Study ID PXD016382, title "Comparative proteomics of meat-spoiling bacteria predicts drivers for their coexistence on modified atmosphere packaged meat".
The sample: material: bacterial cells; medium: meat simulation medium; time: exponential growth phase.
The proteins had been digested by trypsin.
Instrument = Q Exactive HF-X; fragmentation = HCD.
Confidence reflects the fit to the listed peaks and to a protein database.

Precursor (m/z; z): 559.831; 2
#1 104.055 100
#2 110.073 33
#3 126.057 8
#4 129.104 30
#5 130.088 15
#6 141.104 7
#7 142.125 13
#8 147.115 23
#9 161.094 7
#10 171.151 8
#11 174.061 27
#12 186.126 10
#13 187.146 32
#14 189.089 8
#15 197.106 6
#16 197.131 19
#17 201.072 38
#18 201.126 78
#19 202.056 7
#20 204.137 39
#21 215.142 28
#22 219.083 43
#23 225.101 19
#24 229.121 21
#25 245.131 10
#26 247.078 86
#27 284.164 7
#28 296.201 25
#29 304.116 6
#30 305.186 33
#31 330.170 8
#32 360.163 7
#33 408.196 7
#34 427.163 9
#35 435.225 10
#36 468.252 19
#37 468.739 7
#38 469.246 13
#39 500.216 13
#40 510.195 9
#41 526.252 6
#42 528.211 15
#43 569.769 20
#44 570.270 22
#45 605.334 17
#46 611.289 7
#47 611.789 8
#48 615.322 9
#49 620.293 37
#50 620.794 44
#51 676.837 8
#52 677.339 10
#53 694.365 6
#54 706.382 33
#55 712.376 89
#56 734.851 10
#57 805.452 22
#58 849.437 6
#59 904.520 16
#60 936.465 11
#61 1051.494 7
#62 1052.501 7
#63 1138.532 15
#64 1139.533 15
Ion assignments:
y1 +K 147.12
y2 +G 204.14
y5 +SGS 435.23
y7 +GL 605.33
y8 +T 706.38
y9 +V 805.45
y10 +V 904.52
b2 +LT 215.14
y1-H2O 129.10
y1-NH3 130.09
y2-H2O 186.13
b2-H2O 197.13
b3-H2O 296.20
a2 187.15
Peptide: LTVVTGLSGSGK (0.99)
Mods: none | Chemical formula: C48H87N13O17 | Calculated monoisotopic mass: 1117.6343 Da | Share of listed intensity explained: 24% | Bonds covered: 7 of 11 | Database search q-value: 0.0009 | Observed mass: 1117.647 Da | Order taken from the database: L1-T2, G6-L7, S8-S10